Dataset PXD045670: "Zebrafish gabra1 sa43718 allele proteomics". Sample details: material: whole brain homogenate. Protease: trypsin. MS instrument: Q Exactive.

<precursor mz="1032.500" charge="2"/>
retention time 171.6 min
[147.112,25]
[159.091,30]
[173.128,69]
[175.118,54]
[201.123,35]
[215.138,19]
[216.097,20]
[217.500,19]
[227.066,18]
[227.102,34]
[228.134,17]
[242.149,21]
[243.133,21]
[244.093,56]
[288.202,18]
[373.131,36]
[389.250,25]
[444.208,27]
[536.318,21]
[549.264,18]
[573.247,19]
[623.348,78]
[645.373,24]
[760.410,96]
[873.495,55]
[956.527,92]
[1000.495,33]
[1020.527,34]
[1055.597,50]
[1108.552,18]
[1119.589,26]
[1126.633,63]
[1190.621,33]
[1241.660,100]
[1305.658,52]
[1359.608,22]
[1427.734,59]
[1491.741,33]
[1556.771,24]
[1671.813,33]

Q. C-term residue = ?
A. The residue is arginine (R).

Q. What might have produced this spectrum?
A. SLQDEWDAVM(+15.99)LHSFTLR - confident

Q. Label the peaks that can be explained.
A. 159.091 Imm-W; 173.128 a2; 175.118 y1; 201.123 b2; 215.138 int TL; 216.097 int QD-CO; 242.149 int LQ; 244.093 int QD; 288.202 y2; 373.131 int QDE; 389.250 y3; 444.208 b4; 536.318 y4; 573.247 b5; 623.348 y5; 760.410 y6; 873.495 y7; 956.527 y8-CH4SO; 1000.495 parent-CH4SO^2; 1020.527 y8; 1055.597 y9-CH4SO; 1119.589 y9; 1126.633 y10-CH4SO; 1190.621 y10; 1241.660 y11-CH4SO; 1305.658 y11; 1427.734 y12-CH4SO; 1491.741 y12; 1556.771 y13-CH4SO; 1671.813 y14-CH4SO

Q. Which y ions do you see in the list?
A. y1, y2, y3, y4, y5, y6, y7, y8, y9, y10, y11 and y12.